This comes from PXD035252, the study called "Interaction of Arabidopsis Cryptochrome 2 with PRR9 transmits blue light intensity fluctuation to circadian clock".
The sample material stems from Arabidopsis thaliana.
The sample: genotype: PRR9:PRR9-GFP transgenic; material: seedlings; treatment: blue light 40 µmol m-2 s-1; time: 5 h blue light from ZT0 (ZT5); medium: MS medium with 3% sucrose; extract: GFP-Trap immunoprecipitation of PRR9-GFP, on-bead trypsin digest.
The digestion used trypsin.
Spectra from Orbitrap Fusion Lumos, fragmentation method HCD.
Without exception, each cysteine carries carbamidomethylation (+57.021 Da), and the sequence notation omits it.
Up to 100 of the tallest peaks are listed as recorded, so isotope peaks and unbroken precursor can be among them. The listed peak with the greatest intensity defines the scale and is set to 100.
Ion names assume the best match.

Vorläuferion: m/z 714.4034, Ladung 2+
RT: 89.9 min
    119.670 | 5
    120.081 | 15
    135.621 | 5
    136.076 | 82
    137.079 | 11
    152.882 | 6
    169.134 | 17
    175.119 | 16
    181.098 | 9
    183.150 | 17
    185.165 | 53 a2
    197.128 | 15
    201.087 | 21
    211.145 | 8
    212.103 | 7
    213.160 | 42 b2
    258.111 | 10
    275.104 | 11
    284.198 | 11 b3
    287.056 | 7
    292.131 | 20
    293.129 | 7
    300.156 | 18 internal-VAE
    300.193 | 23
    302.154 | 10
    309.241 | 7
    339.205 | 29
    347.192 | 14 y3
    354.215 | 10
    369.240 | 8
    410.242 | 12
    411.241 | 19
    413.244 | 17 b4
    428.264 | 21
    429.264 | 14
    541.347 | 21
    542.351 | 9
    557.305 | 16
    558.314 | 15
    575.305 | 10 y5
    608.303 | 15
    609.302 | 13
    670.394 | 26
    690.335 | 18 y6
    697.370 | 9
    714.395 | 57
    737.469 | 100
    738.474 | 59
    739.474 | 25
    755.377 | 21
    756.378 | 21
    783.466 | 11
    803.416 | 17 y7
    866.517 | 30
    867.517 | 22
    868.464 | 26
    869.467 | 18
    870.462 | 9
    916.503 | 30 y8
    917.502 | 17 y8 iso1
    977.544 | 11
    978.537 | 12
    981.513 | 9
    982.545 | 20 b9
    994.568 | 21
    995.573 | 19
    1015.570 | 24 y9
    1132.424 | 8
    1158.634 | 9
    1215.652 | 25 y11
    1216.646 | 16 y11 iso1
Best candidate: LVAEVLLDEVAEK (firm)
Modified residues: none | Formula: C64H110N14O22 | Monoisotopic mass: 1426.7919 Da | Error: +0.2 ppm | Cleavages seen: 9 of 12 | Measured neutral mass: 1426.792 Da | Order taken from the database: L1-V2, A11-K13